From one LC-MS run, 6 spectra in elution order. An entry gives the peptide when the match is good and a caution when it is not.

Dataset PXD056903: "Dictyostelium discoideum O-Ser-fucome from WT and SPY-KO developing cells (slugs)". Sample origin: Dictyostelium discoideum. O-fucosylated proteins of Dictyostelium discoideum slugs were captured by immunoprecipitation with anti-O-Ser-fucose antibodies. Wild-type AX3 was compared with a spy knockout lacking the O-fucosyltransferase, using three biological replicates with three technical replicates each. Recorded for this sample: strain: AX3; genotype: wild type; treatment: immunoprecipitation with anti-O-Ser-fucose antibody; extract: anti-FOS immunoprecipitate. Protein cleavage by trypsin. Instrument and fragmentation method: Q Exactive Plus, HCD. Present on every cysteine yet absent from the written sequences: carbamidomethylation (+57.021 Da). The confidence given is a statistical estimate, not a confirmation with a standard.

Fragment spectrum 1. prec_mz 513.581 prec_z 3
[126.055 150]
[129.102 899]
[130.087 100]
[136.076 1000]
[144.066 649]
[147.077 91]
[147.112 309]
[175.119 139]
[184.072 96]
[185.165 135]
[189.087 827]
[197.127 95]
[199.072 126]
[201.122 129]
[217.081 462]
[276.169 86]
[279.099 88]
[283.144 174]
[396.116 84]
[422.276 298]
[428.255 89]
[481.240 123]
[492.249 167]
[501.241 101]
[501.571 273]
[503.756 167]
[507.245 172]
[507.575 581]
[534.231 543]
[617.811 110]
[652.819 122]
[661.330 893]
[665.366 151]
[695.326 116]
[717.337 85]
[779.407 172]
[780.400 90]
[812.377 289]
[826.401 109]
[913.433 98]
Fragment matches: y1-H2O = 129.102; y1-NH3 = 130.087; y1 = 147.112; a2 = 189.087; b2-H2O = 199.072; b2 = 217.081; int FK = 276.169; y3 = 422.276; parent-H2O³⁺ = 507.245; parent-NH3³⁺ = 507.575; y11²⁺ = 617.811; y12-NH3²⁺ = 652.819; y12²⁺ = 661.330; y6 = 665.366; y7 = 779.407
Candidate: DTSNNNLNGADFKK isolated at M+1
Estimated confidence: fairly high
Other contenders: none in contention
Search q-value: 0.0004
Source protein: Uncharacterized protein DDB_G0284459 (DDB_G0284459, Q54PM6)
Organism: Dictyostelium discoideum

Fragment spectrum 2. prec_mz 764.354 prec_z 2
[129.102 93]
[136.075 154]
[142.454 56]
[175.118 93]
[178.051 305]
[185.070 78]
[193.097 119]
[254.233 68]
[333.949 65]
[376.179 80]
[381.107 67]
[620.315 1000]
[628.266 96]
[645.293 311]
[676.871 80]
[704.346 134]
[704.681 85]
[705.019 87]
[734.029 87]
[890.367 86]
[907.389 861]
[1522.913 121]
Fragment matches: y1 = 175.118; y5 = 620.315; b7-NH3 = 628.266; b7 = 645.293; b9-NH3 = 890.367; b9 = 907.389
Candidate: RTGASGDFDPSFNR isolated at M+1
Estimated confidence: low
Other contenders: none in contention

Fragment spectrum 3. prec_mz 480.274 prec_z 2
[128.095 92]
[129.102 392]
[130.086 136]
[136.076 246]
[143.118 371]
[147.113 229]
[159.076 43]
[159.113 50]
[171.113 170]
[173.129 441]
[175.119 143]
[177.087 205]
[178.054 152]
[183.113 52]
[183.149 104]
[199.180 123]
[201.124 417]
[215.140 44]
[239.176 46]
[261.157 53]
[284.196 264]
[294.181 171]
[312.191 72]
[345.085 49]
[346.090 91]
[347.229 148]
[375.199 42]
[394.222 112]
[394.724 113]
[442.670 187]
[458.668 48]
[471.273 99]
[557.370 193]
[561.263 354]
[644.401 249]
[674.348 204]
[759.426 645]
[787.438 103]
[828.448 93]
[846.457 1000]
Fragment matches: y1-H2O = 129.102; y1-NH3 = 130.086; a2 = 143.118; y1 = 147.113; b2 = 171.113; y2 = 261.157; b3 = 284.196; y3 = 375.199; y7²⁺ = 394.222; y7²⁺+i = 394.724; y5 = 561.263; y6 = 674.348; y7 = 787.438
Candidate: GILLGENNK isolated at M+2
Estimated confidence: high
Other contenders: none in contention
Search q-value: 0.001
Source protein: Mitochondrial substrate carrier family protein ancA (ancA, O97470)
Organism: Dictyostelium discoideum

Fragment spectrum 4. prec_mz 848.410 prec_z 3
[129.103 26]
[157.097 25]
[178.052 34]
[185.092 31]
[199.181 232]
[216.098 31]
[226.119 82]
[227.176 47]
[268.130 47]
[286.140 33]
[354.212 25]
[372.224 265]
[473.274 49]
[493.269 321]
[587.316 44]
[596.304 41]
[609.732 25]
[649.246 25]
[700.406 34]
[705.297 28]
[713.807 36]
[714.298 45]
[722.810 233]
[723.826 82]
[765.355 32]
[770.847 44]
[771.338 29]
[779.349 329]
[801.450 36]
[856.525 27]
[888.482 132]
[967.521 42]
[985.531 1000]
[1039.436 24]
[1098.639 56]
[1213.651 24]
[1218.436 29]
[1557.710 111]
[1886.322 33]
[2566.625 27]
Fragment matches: y1-H2O = 129.103; int PS-CO = 157.097; int PS = 185.092; a2 = 199.181; int SQ = 216.098; int PQ = 226.119; b2 = 227.176; int PST-H2O = 268.130; int PST = 286.140; y3-H2O = 354.212; y3 = 372.224; y4 = 473.274; y9²⁺ = 493.269; y5 = 587.316; y6 = 700.406; b13-H2O²⁺ = 713.807; b13-NH3²⁺ = 714.298; b13²⁺ = 722.810; b14-NH3²⁺ = 770.847; b14²⁺ = 779.349; y7 = 801.450; y8 = 888.482; y9-H2O = 967.521; y9 = 985.531; y11 = 1213.651; b14 = 1557.710
Candidate: ILSQM(+15.99)HSSSNNNDLPSTLNTPQK isolated at M+1
Estimated confidence: fairly high
Other contenders: none in contention
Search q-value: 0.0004
Source protein: RCR-type E3 ubiquitin transferase (DDB_G0284853, Q54P29)
Organism: Dictyostelium discoideum

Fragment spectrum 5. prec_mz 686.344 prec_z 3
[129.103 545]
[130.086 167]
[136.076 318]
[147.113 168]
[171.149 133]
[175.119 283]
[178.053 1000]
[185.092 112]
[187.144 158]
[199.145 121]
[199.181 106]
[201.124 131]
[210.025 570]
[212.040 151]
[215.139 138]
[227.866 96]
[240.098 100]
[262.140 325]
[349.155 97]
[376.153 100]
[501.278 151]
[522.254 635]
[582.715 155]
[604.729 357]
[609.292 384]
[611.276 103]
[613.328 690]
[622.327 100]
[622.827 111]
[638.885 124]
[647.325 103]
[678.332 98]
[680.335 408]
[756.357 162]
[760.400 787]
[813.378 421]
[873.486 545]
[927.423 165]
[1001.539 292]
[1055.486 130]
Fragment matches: y1-H2O = 129.103; y1-NH3 = 130.086; imm(Y) = 136.076; y1 = 147.113; int SP = 185.092; a2 = 199.181; y2 = 262.140; int PYD = 376.153; b8²⁺ = 501.278; y4 = 522.254; y5 = 609.292; b5 = 613.328; b10²⁺ = 622.327; b10²⁺+i = 622.827; parent-NH3³⁺ = 680.335; y6 = 756.357; b6 = 760.400; y7 = 813.378; b7 = 873.486; y8 = 927.423; b8 = 1001.539; y9 = 1055.486
Candidate: IIRDDFLQQNGFSPYDK isolated at M+1
Estimated confidence: high
Other contenders: none in contention
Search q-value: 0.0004
Source protein: V-type proton ATPase catalytic subunit A (vatA, P54647)
Organism: Dictyostelium discoideum

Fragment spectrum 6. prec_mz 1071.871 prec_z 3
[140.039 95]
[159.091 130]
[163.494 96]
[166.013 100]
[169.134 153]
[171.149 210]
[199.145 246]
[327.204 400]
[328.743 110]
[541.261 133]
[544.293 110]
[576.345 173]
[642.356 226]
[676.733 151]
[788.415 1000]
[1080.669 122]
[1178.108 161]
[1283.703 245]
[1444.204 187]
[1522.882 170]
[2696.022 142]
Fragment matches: imm(W) = 159.091; a2 = 171.149; b2 = 199.145; b3 = 327.204; int PDKEA = 541.261; y9²⁺ = 544.293; y5 = 576.345; y11²⁺ = 642.356; y7 = 788.415; y21²⁺ = 1178.108; y11 = 1283.703
Candidate: VVQESSDITNSQLNADEVPVWIPDKEATK isolated at M+1
Estimated confidence: fairly high
Other contenders: none in contention
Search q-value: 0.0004
Source protein: Pleckstrin domain-containing protein (gxcX, Q86HN1)
Organism: Dictyostelium discoideum